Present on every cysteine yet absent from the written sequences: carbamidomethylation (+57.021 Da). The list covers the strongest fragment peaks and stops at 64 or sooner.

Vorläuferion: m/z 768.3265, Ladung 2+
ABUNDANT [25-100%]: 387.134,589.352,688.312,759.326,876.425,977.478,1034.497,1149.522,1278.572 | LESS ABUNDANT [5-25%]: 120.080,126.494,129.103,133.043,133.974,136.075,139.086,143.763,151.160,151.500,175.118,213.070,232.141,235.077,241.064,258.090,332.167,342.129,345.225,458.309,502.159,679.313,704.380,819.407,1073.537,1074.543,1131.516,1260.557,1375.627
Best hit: CPEDGTGDDMILGR
Assignment confidence: high, 99%
PTMs: only the fixed ones; Molecular formula: C60H98N18O25S2; Precursor mass error: -0.5 ppm; Intensity explained: 82%; Cleavages seen: 13 of 13; Source protein: N-acetylgalactosaminide beta-1,3-galactosyltransferase (TGME49_239752, S8FAQ9); Position in protein: 731-744; Organism: Toxoplasma gondii; Residues the ladder does not order: none
Labelled peaks: {"133.043": "a(1)", "175.118": "y(1)", "232.141": "y(2)", "258.090": "b(2)", "342.129": "int(PED)", "345.225": "y(3)", "387.134": "b(3)", "458.309": "y(4)", "502.159": "b(4)", "589.352": "y(5)", "679.313": "y(13)-H2O(2+)", "688.312": "y(13)(2+)", "704.380": "y(6)", "759.326": "precursor-H2O(2+)", "819.407": "y(7)", "876.425": "y(8)", "977.478": "y(9)", "1034.497": "y(10)", "1131.516": "y(11)-H2O", "1149.522": "y(11)", "1260.557": "y(12)-H2O", "1278.572": "y(12)", "1375.627": "y(13)"}

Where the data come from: Organism of origin: Toxoplasma gondii ME49. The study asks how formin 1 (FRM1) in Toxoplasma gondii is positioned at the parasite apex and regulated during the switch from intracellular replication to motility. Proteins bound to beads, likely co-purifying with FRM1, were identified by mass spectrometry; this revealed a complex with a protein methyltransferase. Bead-bound proteins boiled in reducing buffer, partly separated on 12% Bis-Tris gel, Coomassie-stained, excised, reduced, alkylated, trypsin-digested in gel; 2 h C18 nanoLC on Orbitrap Eclipse, data-dependent HCD MS2. Peptides were produced with trypsin as the protease. For these measurements the instrument was Orbitrap Eclipse.